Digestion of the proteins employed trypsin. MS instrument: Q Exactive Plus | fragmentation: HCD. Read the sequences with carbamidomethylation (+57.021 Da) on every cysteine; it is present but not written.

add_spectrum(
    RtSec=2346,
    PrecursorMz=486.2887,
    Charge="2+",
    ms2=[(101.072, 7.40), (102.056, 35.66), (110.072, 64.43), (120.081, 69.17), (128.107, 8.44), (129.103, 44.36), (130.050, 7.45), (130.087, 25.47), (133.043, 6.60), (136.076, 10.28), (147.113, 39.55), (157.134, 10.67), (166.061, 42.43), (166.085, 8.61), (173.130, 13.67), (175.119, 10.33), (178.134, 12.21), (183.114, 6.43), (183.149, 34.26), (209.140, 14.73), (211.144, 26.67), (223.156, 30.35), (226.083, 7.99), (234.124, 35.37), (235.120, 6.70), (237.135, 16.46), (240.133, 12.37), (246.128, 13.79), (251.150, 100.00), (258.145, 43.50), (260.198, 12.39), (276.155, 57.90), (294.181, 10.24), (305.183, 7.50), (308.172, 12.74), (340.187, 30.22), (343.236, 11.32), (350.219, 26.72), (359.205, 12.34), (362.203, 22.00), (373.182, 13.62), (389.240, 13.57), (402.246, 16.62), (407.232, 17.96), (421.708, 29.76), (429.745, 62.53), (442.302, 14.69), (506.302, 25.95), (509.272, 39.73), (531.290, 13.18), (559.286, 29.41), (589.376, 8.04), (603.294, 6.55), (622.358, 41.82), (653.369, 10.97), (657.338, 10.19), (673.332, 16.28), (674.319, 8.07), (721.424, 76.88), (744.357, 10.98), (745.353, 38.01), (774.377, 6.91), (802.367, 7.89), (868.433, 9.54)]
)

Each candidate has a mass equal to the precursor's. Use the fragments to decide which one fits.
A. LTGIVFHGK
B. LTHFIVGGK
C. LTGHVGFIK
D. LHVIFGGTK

Selected: D, LHVIFGGTK.

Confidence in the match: 0.99
Peaks accounted for:
110.072  immonium H
120.081  immonium F
129.103  y1-18
130.087  y1-17
147.113  y1
209.140  HV-28 internal
223.156  a2
237.135  HV internal
251.150  b2
305.183  y3
350.219  b3
362.203  y4
429.745  y8^2
509.272  y5
622.358  y6
721.424  y7
Probably mixed in: RTTAENEFVM(ox)LK/3 at m/z 485.58, with y2 260.198, b3 359.205, y3 407.232, y4 506.302, b5 559.286, y5 653.369, b7 802.367